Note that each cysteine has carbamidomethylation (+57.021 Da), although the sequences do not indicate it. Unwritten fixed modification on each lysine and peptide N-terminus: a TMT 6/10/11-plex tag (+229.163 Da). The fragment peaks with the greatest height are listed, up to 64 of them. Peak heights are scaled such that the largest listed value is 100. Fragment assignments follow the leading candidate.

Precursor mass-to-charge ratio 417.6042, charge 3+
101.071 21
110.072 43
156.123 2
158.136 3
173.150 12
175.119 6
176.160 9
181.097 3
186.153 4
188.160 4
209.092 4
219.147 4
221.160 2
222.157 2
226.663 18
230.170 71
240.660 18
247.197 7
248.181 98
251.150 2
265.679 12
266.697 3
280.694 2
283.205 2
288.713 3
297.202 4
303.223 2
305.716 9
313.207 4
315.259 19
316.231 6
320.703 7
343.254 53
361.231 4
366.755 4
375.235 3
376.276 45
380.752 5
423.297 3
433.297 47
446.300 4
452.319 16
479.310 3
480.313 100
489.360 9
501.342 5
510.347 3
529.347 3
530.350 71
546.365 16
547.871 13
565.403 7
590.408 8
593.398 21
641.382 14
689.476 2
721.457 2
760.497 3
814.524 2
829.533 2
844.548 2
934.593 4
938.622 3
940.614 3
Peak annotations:
y1 376.276
y2 433.297
y3 530.350
y3(2+) 265.679
b1 343.254
b2 480.313
b2(2+) 240.660
b3 593.398
b3(2+) 297.202
b4 721.457
b4(2+) 361.231
y4-NH3 641.382
a1 315.259
a2 452.319
a3 565.403
int HL 251.150
imm. Q 101.071
imm. H 110.072
whole tag 230.170
Proposed sequence: IHLQPGK
Estimated probability: 99%
PTMs: only the fixed ones | Elemental formula: C52[13C]8H101N13[15N]2O13 | Share of listed intensity explained: 64% | Bond coverage: 6 of 6 | Protein: Inter-alpha-trypsin inhibitor heavy chain H2 (Itih2, Q61703) | Protein's organism: Mus musculus | Measured neutral mass: 1249.791 Da

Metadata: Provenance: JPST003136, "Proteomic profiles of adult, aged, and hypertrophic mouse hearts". Sample from Mus musculus. The study examines how protein isoform usage in the mouse heart changes with age and with isoproterenol-induced pathological hypertrophy, compared with the fetal gene program. Adult and aged mice of both sexes received saline or isoproterenol by osmotic pump for 7 or 14 days. Left ventricle proteomes were multiplexed with TMT 10-plex. Sample conditions: strain: C57BL/6J; material: heart left ventricle. Digestion of the proteins employed trypsin. Tandem mass spectra were obtained on Q Exactive by means of HCD fragmentation.